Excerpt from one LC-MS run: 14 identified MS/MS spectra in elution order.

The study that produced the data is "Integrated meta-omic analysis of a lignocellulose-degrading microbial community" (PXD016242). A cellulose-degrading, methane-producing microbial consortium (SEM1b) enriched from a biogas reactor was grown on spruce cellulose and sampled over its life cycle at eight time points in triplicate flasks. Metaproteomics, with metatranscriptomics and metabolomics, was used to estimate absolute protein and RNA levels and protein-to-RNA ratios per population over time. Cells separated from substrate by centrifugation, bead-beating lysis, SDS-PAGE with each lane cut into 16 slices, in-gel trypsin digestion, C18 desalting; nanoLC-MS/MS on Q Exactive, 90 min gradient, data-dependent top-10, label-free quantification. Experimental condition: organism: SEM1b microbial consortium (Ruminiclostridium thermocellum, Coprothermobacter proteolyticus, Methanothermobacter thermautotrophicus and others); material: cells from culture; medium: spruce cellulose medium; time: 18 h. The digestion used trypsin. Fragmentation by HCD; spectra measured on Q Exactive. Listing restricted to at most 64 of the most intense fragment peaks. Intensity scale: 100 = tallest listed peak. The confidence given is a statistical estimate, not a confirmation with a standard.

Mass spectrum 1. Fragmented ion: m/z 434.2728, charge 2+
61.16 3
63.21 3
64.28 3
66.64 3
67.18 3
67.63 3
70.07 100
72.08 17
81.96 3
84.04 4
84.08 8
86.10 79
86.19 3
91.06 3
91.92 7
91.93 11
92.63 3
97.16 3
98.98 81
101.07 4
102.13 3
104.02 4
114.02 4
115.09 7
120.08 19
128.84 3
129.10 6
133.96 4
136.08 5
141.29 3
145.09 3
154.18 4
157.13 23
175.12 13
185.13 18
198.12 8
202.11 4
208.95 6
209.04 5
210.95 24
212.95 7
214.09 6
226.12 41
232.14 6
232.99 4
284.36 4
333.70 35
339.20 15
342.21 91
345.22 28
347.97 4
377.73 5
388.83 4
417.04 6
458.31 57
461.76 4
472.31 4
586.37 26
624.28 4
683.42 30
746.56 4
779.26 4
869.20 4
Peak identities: 175.12 = y1 | 232.14 = y2 | 345.22 = y3 | 458.31 = y4 | 586.37 = y5 | 683.42 = y6 | 342.21 = y6++ | 377.73 = y7++ | 185.13 = b2 | 333.70 = y6-NH3++ | 157.13 = a2 | 198.12 = internal-PQ-CO | 226.12 = internal-PQ | 339.20 = internal-PQI | 70.07 = P immonium | 84.04 = Q-NH3 immonium | 86.10 = L/I immonium | 101.07 = Q immonium
Putative IDs: {"LAPQIIGR": "almost certain, 99%"}
Calculated monoisotopic mass: 866.5338 Da
Backbone bonds with an ion: 7 of 7
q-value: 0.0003
From protein: Citrate synthase (Cthe_3027, A3DJU4)
Location: 372-379
Species: Acetivibrio thermocellus
Residues whose order the peaks leave open: none

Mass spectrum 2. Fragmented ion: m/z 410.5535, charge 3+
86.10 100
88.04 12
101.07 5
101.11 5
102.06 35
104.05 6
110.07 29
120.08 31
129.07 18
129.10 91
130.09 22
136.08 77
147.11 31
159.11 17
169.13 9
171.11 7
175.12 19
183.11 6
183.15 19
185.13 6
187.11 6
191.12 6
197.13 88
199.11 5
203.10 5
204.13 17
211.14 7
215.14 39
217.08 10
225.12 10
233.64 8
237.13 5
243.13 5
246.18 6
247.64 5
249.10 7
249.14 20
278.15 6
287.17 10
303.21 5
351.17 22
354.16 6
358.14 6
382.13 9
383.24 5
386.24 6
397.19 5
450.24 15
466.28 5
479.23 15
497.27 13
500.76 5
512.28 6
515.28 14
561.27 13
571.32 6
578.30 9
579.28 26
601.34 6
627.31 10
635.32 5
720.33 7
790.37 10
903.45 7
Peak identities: 147.11 = y1 | 246.18 = y2 | 383.24 = y3 | 512.28 = y4 | 627.31 = y5 | 790.37 = y6 | 903.45 = y7 | 500.76 = y8++ | 129.10 = y1-H2O | 130.09 = y1-NH3 | 247.64 = y4-H2O++ | 101.11 = a1 | 382.13 = internal-DEH | 86.10 = L/I immonium | 88.04 = D immonium | 102.06 = E immonium | 110.07 = H immonium | 136.08 = Y immonium
Putative IDs: {"KTPLYDEHVK": "highly likely, 90%"}
Calculated monoisotopic mass: 1228.6452 Da
Backbone bonds with an ion: 8 of 9
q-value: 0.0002
From protein: Aminomethyltransferase (gcvT, A0A1H2VIG7)
Location: 5-14
Species: Tepidimicrobium xylanilyticum
Residues whose order the peaks leave open: K1-T2

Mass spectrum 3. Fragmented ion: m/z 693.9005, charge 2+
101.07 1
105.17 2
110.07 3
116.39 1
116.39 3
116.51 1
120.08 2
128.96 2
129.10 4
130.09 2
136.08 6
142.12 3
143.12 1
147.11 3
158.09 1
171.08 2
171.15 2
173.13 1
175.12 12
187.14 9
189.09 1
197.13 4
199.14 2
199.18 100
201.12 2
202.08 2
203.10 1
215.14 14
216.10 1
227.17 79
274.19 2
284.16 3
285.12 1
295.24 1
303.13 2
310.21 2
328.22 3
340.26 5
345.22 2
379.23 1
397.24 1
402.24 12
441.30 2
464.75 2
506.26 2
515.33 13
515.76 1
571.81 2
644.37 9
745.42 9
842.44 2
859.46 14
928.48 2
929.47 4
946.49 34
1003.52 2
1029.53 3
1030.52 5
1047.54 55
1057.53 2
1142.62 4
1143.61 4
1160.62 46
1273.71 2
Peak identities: 175.12 = y1 | 274.19 = y2 | 345.22 = y3 | 402.24 = y4 | 515.33 = y5 | 644.37 = y6 | 745.42 = y7 | 859.46 = y8 | 946.49 = y9 | 1047.54 = y10 | 1160.62 = y11 | 1273.71 = y12 | 227.17 = b2 | 340.26 = b3 | 441.30 = b4 | 158.09 = y1-NH3 | 842.44 = y8-NH3 | 928.48 = y9-H2O | 929.47 = y9-NH3 | 464.75 = y9-H2O++ | 1029.53 = y10-H2O | 1030.52 = y10-NH3 | 515.76 = y10-NH3++ | 1142.62 = y11-H2O | 571.81 = y11-H2O++ | 199.18 = a2 | 171.08 = internal-TS-H2O | 187.14 = internal-IT-CO | 189.09 = internal-TS | 197.13 = internal-IT-H2O | 202.08 = internal-SN | 215.14 = internal-IT | 216.10 = internal-NT | 285.12 = internal-TSN-H2O | 303.13 = internal-TSN | 310.21 = internal-IIT-H2O | 328.22 = internal-IIT | 1143.61 = y11-H2O isotope
Putative IDs: {"IIITSNTEIGAVR": "almost certain, 99%"}
Calculated monoisotopic mass: 1385.7878 Da
Backbone bonds with an ion: 12 of 12
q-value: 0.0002
From protein: Beta sliding clamp (Cthe_2372, A3DHZ5)
Location: 289-301
Species: Acetivibrio thermocellus
Residues whose order the peaks leave open: none

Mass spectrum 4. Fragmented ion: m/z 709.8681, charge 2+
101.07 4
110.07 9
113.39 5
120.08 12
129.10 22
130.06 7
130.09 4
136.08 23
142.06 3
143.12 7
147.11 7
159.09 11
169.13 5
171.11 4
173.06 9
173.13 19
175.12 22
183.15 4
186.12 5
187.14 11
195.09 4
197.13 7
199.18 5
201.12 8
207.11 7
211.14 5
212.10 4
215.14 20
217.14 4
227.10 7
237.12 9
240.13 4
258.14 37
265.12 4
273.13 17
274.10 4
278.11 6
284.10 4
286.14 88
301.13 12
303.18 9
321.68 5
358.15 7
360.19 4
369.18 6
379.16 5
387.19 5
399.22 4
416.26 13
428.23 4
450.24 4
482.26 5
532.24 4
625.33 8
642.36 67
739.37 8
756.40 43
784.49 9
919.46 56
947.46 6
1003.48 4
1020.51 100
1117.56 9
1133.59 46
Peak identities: 175.12 = y1 | 303.18 = y2 | 416.26 = y3 | 642.36 = y5 | 756.40 = y6 | 919.46 = y7 | 1020.51 = y8 | 1133.59 = y9 | 173.06 = b2 | 286.14 = b3 | 399.22 = b4 | 625.33 = y5-NH3 | 739.37 = y6-NH3 | 482.26 = b5-H2O | 258.14 = a3 | 143.12 = internal-GI-CO | 171.11 = internal-GI | 187.14 = internal-IT-CO | 197.13 = internal-IT-H2O | 212.10 = internal-NP | 215.14 = internal-IT | 227.10 = internal-PE | 237.12 = internal-TY-CO | 265.12 = internal-TY | 278.11 = internal-YN | 379.16 = internal-TYN | 101.07 = Q immonium | 136.08 = Y immonium
Putative IDs: {"DGIITYNPEIQR": "almost certain, 99%"}
Calculated monoisotopic mass: 1417.7201 Da
Backbone bonds with an ion: 9 of 11
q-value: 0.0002
From protein: DNA sulfur modification protein DndB (Cthe_1151, A3DEK4)
Location: 32-43
Species: Acetivibrio thermocellus
Residues whose order the peaks leave open: D1-G2, P8-E9

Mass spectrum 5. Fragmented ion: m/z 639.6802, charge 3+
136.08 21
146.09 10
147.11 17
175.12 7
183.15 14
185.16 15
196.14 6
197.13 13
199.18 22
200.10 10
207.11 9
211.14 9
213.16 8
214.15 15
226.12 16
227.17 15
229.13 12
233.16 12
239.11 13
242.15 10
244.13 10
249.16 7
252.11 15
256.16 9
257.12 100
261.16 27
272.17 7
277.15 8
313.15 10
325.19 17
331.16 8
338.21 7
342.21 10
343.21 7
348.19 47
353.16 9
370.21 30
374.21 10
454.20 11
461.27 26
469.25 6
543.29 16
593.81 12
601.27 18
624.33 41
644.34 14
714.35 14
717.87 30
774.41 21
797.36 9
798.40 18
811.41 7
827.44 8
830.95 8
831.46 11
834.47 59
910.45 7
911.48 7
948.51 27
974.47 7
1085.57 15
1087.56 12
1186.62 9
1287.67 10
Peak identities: 147.11 = y1 | 261.16 = y2 | 348.19 = y3 | 461.27 = y4 | 624.33 = y5 | 834.47 = y7 | 948.51 = y8 | 1085.57 = y9 | 543.29 = y9++ | 1186.62 = y10 | 593.81 = y10++ | 1287.67 = y11 | 644.34 = y11++ | 717.87 = y12++ | 774.41 = y13++ | 830.95 = y14++ | 257.12 = b3 | 370.21 = b4 | 244.13 = y2-NH3 | 331.16 = y3-NH3 | 239.11 = b3-H2O | 229.13 = a3 | 342.21 = a4 | 183.15 = internal-PI-CO | 199.18 = internal-LI-CO | 200.10 = internal-AQ | 211.14 = internal-PI | 214.15 = internal-QL-CO | 227.17 = internal-LI | 242.15 = internal-QL | 249.16 = internal-IY-CO | 252.11 = internal-HN | 277.15 = internal-IY | 325.19 = internal-NPI | 353.16 = internal-THN | 374.21 = internal-PIY | 454.20 = internal-TTHN | 136.08 = Y immonium | 831.46 = y14++ isotope
Putative IDs: {"GAQLIFTTHNPIYLSNK": "almost certain, 99%"}
Calculated monoisotopic mass: 1916.0156 Da
Backbone bonds with an ion: 13 of 16
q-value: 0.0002
From protein: ATPase AAA-type core domain-containing protein (Cthe_2132, A3DHA8)
Location: 349-365
Species: Acetivibrio thermocellus
Residues whose order the peaks leave open: G1-Q3, P11-I12

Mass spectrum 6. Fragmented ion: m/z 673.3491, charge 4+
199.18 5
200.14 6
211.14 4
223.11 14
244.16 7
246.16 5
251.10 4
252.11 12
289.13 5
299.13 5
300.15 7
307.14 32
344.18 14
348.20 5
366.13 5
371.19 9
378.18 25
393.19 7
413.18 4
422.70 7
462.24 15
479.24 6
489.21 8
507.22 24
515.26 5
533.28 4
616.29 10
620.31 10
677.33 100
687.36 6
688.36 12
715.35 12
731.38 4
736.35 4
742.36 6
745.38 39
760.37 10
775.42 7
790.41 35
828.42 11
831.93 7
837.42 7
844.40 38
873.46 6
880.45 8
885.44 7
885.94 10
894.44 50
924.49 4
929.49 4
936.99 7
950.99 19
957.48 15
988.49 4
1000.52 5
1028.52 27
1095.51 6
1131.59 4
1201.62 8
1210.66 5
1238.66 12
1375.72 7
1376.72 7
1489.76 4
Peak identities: 307.14 = y2 | 378.18 = y3 | 507.22 = y4 | 620.31 = y5 | 677.33 = y6 | 790.41 = y7 | 1201.62 = y11 | 831.93 = y15++ | 616.29 = b5 | 715.35 = b6 | 844.40 = b7 | 422.70 = b7++ | 957.48 = b8 | 479.24 = b8++ | 1028.52 = b9 | 1238.66 = b11 | 1375.72 = b12 | 688.36 = b12++ | 1489.76 = b13 | 745.38 = b13++ | 837.42 = b15++ | 894.44 = b16++ | 950.99 = b17++ | 289.13 = y2-H2O | 489.21 = y4-H2O | 828.42 = b15-H2O++ | 885.44 = b16-H2O++ | 885.94 = b16-NH3++ | 687.36 = a6 | 929.49 = a8 | 1000.52 = a9 | 1210.66 = a11 | 211.14 = internal-PL | 252.11 = internal-HN | 299.13 = internal-NPS | 300.15 = internal-GIE | 348.20 = internal-PLH | 371.19 = internal-GIEA | 413.18 = internal-NPSN | 462.24 = internal-PLHN | 1376.72 = b12 isotope
Putative IDs: {"AIRDC[+57.0215]VELAPLHNPSNIIGIEAC[+57.0215]K": "almost certain, 99%"}
Calculated monoisotopic mass: 2689.3680 Da
Backbone bonds with an ion: 16 of 23
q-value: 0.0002
From protein: Acetate kinase (ackA, O52594)
Location: 112-135
Species: Acetivibrio thermocellus
Residues whose order the peaks leave open: A1-C5, P10-L11, P14-S15, C23-K24

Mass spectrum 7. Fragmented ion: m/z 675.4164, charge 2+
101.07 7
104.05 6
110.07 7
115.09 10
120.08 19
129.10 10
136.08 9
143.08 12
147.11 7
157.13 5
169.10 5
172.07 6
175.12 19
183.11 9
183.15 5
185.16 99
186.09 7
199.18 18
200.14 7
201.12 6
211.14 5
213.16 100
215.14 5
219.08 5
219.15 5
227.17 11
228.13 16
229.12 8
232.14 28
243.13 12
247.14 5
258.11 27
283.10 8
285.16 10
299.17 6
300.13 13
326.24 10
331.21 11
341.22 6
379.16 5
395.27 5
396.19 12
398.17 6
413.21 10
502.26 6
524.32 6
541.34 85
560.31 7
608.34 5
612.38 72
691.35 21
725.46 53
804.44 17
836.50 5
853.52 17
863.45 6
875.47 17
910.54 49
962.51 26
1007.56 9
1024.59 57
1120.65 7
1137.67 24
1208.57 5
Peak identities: 175.12 = y1 | 232.14 = y2 | 331.21 = y3 | 541.34 = y5 | 612.38 = y6 | 725.46 = y7 | 853.52 = y8 | 910.54 = y9 | 1024.59 = y10 | 1137.67 = y11 | 213.16 = b2 | 326.24 = b3 | 524.32 = y5-NH3 | 836.50 = y8-NH3 | 1007.56 = y10-NH3 | 1120.65 = y11-NH3 | 608.34 = b6-NH3 | 185.16 = a2 | 169.10 = internal-AP | 172.07 = internal-NG | 183.15 = internal-PI-CO | 186.09 = internal-GQ | 199.18 = internal-LL-CO | 200.14 = internal-LN-CO | 211.14 = internal-PI | 227.17 = internal-LL | 228.13 = internal-LN | 285.16 = internal-LNG | 299.17 = internal-GQL | 300.13 = internal-NGQ | 341.22 = internal-LLN | 395.27 = internal-LAPI | 413.21 = internal-LNGQ | 101.07 = Q immonium
Putative IDs: {"VLLNGQLAPIVGR": "almost certain, 99%"}
Calculated monoisotopic mass: 1348.8191 Da
Backbone bonds with an ion: 10 of 12
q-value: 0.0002
From protein: Alanine racemase (Cthe_2697, A3DIW7)
Location: 303-315
Species: Acetivibrio thermocellus
Residues whose order the peaks leave open: V1-L2, P9-I10

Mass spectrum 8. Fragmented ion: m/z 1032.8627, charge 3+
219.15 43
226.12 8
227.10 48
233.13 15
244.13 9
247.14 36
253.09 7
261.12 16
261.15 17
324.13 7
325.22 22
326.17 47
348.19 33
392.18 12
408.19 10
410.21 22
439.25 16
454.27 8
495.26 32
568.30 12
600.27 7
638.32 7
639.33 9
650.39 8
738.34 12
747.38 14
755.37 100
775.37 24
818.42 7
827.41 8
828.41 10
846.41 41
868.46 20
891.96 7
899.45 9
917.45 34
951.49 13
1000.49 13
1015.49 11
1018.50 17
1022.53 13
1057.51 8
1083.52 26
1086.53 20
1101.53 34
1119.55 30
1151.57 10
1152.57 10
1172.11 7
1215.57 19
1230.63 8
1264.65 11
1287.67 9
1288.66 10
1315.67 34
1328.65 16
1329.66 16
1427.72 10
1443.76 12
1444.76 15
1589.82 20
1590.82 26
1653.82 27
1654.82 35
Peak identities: 261.15 = y2 | 348.19 = y3 | 495.26 = y4 | 755.37 = y6 | 868.46 = y7 | 1015.49 = y8 | 1086.53 = y9 | 1215.57 = y10 | 1328.65 = y11 | 1427.72 = y12 | 1653.82 = y14 | 827.41 = y14++ | 247.14 = b2 | 410.21 = b3 | 638.32 = b5 | 775.37 = b6 | 846.41 = b7 | 917.45 = b8 | 1018.50 = b9 | 1119.55 = b10 | 1315.67 = b12 | 1443.76 = b13 | 244.13 = y2-NH3 | 738.34 = y6-NH3 | 951.49 = y8-CH4SO | 1022.53 = y9-CH4SO | 1151.57 = y10-CH4SO | 1264.65 = y11-CH4SO | 1589.82 = y14-CH4SO | 1000.49 = b9-H2O | 1101.53 = b10-H2O | 219.15 = a2 | 747.38 = a6 | 818.42 = a7 | 1287.67 = a12 | 227.10 = internal-PE | 233.13 = internal-PY-CO | 253.09 = internal-DH | 261.12 = internal-PY | 324.13 = internal-DHA | 325.22 = internal-PVK | 326.17 = internal-PEV | 392.18 = internal-YLD | 408.19 = internal-PYF | 439.25 = internal-PEVL | 454.27 = internal-VKPE | 568.30 = internal-PEVLE | 639.33 = internal-PEVLEA | 650.39 = internal-PVKPEV | 1152.57 = y10-CH4SO isotope | 1288.66 = a12 isotope | 1329.66 = y11 isotope | 1444.76 = b13 isotope | 1590.82 = y14-CH4SO isotope | 1654.82 = y14 isotope
Putative IDs: {"FVYLDHAATTPVKPEVLEAM[+15.9949]LPYFSNK": "almost certain, 99%"}
Calculated monoisotopic mass: 3095.5678 Da
Backbone bonds with an ion: 20 of 26
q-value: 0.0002
From protein: Cysteine desulfurase IscS (iscS, A3DDC6)
Location: 6-32
Species: Acetivibrio thermocellus
Residues whose order the peaks leave open: F1-V2, L4-D5, P11-V12, P14-E15, P22-Y23, N26-K27

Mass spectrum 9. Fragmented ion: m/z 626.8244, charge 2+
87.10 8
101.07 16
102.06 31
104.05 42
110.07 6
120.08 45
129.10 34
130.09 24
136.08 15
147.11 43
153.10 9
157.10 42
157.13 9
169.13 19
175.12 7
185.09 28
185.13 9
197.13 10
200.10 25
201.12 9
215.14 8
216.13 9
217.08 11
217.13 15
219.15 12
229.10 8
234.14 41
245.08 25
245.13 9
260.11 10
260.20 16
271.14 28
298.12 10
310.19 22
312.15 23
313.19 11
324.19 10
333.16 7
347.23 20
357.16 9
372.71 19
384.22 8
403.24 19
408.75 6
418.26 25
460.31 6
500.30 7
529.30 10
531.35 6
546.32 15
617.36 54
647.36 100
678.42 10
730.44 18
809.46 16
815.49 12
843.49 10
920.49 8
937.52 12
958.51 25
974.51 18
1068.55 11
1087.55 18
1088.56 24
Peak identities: 147.11 = y1 | 260.20 = y2 | 460.31 = y4 | 531.35 = y5 | 678.42 = y6 | 809.46 = y7 | 937.52 = y8 | 1068.55 = y9 | 185.09 = b2 | 129.10 = y1-H2O | 130.09 = y1-NH3 | 920.49 = y8-NH3 | 298.12 = b3-H2O | 157.10 = a2 | 357.16 = internal-PMQ | 101.07 = Q immonium | 104.05 = M immonium | 120.08 = F immonium
Putative IDs: {"SPMQMFASIIK": "almost certain, 99%"}
Calculated monoisotopic mass: 1251.6356 Da
Backbone bonds with an ion: 8 of 10
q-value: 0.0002
From protein: Hydrogenase, Fe-only (Cthe_0430, A3DCI9)
Location: 325-335
Species: Acetivibrio thermocellus
Residues whose order the peaks leave open: S1-P2, S8-I9

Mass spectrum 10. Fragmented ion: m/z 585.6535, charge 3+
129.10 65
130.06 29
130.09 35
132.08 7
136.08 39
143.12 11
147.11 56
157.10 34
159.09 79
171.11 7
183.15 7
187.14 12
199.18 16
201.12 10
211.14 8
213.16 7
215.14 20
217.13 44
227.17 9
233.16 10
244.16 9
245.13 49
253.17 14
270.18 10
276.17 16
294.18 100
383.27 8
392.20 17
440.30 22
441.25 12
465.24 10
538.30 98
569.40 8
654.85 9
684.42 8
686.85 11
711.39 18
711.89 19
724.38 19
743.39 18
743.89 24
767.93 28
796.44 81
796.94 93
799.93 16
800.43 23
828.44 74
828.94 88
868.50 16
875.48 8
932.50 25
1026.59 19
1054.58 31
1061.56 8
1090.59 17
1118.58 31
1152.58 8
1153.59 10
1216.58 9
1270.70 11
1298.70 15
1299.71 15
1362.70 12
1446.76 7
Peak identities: 147.11 = y1 | 294.18 = y2 | 441.25 = y3 | 538.30 = y4 | 724.38 = y5 | 1216.58 = y9 | 686.85 = y10++ | 743.39 = y11++ | 799.93 = y12++ | 828.44 = y13++ | 157.10 = b2 | 270.18 = b3 | 130.09 = y1-NH3 | 276.17 = y2-H2O | 1152.58 = y9-CH4SO | 654.85 = y10-CH4SO++ | 711.39 = y11-CH4SO++ | 767.93 = y12-CH4SO++ | 796.44 = y13-CH4SO++ | 129.10 = a2 | 383.27 = internal-LIR | 392.20 = internal-PFF | 440.30 = internal-GLIR | 159.09 = W immonium | 711.89 = y11-CH4SO++ isotope | 743.89 = y11++ isotope | 796.94 = y13-CH4SO++ isotope | 800.43 = y12++ isotope | 828.94 = y13++ isotope | 1153.59 = y9-CH4SO isotope
Putative IDs: {"VGLIRPFTM[+15.9949]WPFFK": "almost certain, 99%"}
Calculated monoisotopic mass: 1753.9378 Da
Backbone bonds with an ion: 10 of 13
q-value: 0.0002
From protein: OorA subunit of 2-oxoglutarate:acceptor oxidoreductase (COPRO5265_1079, B5Y9E3)
Location: 298-311
Species: Coprothermobacter proteolyticus
Residues whose order the peaks leave open: P6-M9

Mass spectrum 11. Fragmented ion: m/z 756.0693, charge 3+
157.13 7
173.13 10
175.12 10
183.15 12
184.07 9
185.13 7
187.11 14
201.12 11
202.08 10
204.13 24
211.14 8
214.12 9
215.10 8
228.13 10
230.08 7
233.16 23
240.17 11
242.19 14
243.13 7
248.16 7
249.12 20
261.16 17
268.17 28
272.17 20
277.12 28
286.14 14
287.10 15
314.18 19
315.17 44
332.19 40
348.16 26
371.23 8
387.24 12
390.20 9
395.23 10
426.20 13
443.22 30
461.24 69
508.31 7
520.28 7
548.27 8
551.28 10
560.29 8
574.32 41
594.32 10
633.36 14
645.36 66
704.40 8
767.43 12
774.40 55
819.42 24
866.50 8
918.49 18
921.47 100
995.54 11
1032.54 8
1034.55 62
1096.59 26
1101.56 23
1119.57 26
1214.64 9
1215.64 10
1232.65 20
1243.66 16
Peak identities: 204.13 = y2 | 332.19 = y3 | 461.24 = y4 | 574.32 = y5 | 645.36 = y6 | 774.40 = y7 | 921.47 = y8 | 1034.55 = y9 | 242.19 = b2 | 371.23 = b3 | 633.36 = b5 | 704.40 = b6 | 819.42 = b7 | 918.49 = b8 | 1032.54 = b9 | 1119.57 = b10 | 560.29 = b10++ | 1232.65 = b11 | 187.11 = y2-NH3 | 314.18 = y3-H2O | 315.17 = y3-NH3 | 443.22 = y4-H2O | 1101.56 = b10-H2O | 551.28 = b10-H2O++ | 1214.64 = b11-H2O | 157.13 = internal-AI-CO | 173.13 = internal-SI-CO | 184.07 = internal-NS-H2O | 185.13 = internal-AI | 201.12 = internal-SI | 202.08 = internal-NS | 214.12 = internal-VN | 215.10 = internal-DV | 233.16 = internal-IF-CO | 243.13 = internal-IE | 249.12 = internal-FE-CO | 261.16 = internal-IF | 277.12 = internal-FE | 286.14 = internal-VAD | 348.16 = internal-FEA | 390.20 = internal-IFE | 520.28 = internal-KEYV | 1215.64 = b11-H2O isotope
Putative IDs: {"LKEYVADVNSIIFEAIEQGK": "almost certain, 99%"}
Calculated monoisotopic mass: 2265.1893 Da
Backbone bonds with an ion: 16 of 19
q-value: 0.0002
From protein: Adenylosuccinate synthetase (purA, A3DK09)
Location: 196-215
Species: Acetivibrio thermocellus
Residues whose order the peaks leave open: L1-K2, Y4-V5, G19-K20

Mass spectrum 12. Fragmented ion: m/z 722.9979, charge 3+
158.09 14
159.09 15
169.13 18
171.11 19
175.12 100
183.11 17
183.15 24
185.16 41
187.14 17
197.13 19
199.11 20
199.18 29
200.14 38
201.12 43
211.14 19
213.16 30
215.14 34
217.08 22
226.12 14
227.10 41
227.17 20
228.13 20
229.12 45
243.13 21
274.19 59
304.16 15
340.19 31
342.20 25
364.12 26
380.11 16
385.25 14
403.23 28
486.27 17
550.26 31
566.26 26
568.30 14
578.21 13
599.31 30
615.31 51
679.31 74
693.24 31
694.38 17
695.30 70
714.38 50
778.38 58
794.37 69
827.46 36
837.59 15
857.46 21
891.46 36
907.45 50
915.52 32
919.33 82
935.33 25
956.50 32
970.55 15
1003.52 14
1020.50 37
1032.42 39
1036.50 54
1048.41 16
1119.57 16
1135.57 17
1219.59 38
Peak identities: 175.12 = y1 | 274.19 = y2 | 403.23 = y3 | 550.26 = y4 | 679.31 = y5 | 778.38 = y6 | 891.46 = y7 | 1020.50 = y8 | 158.09 = y1-NH3 | 486.27 = y4-CH4SO | 615.31 = y5-CH4SO | 714.38 = y6-CH4SO | 827.46 = y7-CH4SO | 956.50 = y8-CH4SO | 342.20 = internal-ELV
Putative IDs: {"ADM[+15.9949]VDDEELIELVEM[+15.9949]EVR": "highly likely, 90%"}
Calculated monoisotopic mass: 2165.9708 Da
Backbone bonds with an ion: 8 of 17
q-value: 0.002
Residues whose order the peaks leave open: A1-I10

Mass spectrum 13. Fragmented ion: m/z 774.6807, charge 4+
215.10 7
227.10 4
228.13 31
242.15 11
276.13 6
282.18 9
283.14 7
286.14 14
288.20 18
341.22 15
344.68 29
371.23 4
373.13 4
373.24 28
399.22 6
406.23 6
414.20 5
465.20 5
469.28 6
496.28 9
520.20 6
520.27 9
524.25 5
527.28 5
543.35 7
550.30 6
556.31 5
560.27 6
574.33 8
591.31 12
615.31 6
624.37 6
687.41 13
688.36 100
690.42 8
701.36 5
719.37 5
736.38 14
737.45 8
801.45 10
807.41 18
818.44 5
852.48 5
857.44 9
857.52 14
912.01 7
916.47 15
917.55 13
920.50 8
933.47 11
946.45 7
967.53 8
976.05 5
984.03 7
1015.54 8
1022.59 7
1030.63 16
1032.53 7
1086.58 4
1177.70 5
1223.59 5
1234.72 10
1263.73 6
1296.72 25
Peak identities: 406.23 = y4 | 520.27 = y5 | 591.31 = y6 | 688.36 = y7 | 344.68 = y7++ | 801.45 = y8 | 916.47 = y9 | 1015.54 = y10 | 1086.58 = y11 | 1296.72 = y13 | 912.01 = y18++ | 976.05 = y19++ | 228.13 = b2 | 341.22 = b3 | 469.28 = b4 | 556.31 = b5 | 719.37 = b6 | 818.44 = b7 | 933.47 = b8 | 1032.53 = b9 | 967.53 = y19-NH3++ | 701.36 = b6-H2O | 215.10 = internal-VD | 242.15 = internal-LQ | 282.18 = internal-PLA | 283.14 = internal-PAN | 286.14 = internal-GLD | 399.22 = internal-GLDL | 414.20 = internal-QGLD | 465.20 = internal-SYVD | 496.28 = internal-PLAVD
Putative IDs: {"NILQSYVDVLQGLDLKPLAVDIPANSTAK": "almost certain, 99%"}
Calculated monoisotopic mass: 3094.6914 Da
Backbone bonds with an ion: 19 of 28
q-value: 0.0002
From protein: Type IV pilus assembly protein PilM (Cthe_0656, A3DD62)
Location: 150-178
Species: Acetivibrio thermocellus
Residues whose order the peaks leave open: N1-I2, G12-K16, P17-L18, S26-K29

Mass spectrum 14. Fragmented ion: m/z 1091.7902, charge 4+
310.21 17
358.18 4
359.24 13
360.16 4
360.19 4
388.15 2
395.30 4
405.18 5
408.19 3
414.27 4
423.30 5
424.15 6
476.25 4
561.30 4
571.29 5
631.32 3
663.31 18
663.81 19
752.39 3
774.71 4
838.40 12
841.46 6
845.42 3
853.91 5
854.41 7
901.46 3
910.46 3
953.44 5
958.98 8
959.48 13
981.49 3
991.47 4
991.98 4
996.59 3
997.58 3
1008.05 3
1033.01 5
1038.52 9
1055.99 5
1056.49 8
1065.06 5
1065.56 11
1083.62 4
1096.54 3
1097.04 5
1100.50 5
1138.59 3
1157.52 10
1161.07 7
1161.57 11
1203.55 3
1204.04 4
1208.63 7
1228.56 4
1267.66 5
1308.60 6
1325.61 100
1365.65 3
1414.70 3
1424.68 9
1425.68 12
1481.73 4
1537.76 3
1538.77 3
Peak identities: 359.24 = y3 | 561.30 = y5 | 838.40 = y7 | 953.44 = y8 | 1100.50 = y9 | 1157.52 = y10 | 1228.56 = y11 | 1325.61 = y12 | 663.31 = y12++ | 1424.68 = y13 | 1537.76 = y14 | 310.21 = b3 | 423.30 = b4 | 1065.06 = b21++ | 1138.59 = b22++ | 395.30 = a4 | 358.18 = internal-PLM[+15.9949] | 360.19 = internal-M[+15.9949]IV | 405.18 = internal-FQE | 408.19 = internal-FM[+15.9949]I | 424.15 = internal-EFM[+15.9949] | 571.29 = internal-PLM[+15.9949]NV | 663.81 = y12++ isotope | 1065.56 = b21++ isotope | 1425.68 = y13 isotope | 1538.77 = y14 isotope
Putative IDs: {"VLPIPLM[+15.9949]NVINGGVHADSGLDFQEFM[+15.9949]IVPAGFDNYSDALR": "highly likely, 90%"}
Calculated monoisotopic mass: 4363.1293 Da
Backbone bonds with an ion: 14 of 39
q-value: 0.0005
From protein: Enolase (eno, B5Y9E0)
Location: 145-184
Species: Coprothermobacter proteolyticus
Residues whose order the peaks leave open: V1-P3, P5-D21, Q23-M26, N34-Y35, S36-D37, A38-R40